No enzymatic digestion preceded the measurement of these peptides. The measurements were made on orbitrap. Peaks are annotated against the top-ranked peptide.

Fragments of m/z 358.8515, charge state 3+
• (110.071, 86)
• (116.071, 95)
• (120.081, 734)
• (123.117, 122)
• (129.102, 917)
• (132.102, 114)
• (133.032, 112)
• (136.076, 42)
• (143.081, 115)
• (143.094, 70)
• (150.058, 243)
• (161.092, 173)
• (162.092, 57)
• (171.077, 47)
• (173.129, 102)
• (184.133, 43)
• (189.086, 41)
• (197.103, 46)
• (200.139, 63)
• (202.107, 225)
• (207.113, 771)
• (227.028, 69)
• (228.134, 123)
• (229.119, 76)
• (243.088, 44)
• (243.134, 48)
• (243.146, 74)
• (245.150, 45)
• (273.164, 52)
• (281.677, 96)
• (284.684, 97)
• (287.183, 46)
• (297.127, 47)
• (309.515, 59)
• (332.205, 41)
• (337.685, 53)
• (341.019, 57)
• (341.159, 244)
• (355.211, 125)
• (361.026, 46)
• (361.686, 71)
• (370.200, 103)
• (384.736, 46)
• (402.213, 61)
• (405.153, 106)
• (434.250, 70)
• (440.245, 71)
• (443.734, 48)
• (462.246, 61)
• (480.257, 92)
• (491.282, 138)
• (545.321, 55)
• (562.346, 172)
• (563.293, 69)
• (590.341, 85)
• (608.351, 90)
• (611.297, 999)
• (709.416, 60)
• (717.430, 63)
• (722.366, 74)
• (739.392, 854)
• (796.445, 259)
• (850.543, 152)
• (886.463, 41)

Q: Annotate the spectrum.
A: y1 +M = 150.058, y2 +F = 297.127, y5 +GRT = 611.297, y6 +K = 739.392, y6++ = 370.200, y7 +F = 886.463, y7++ = 443.734, b2 +TS = 189.086, y6-NH3 = 722.366, y6-NH3++ = 361.686, b2-H2O = 171.077, a2 = 161.092, internal-GRTF = 462.246, immonium F = 120.081

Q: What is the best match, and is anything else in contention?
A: TSFKGRTFM
P(correct): 0.99

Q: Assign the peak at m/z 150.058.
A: The signal at m/z 150.058 corresponds to y1, namely the last residue (M), charge 1+.

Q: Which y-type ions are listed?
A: y1, y2, y5, y6 and y7.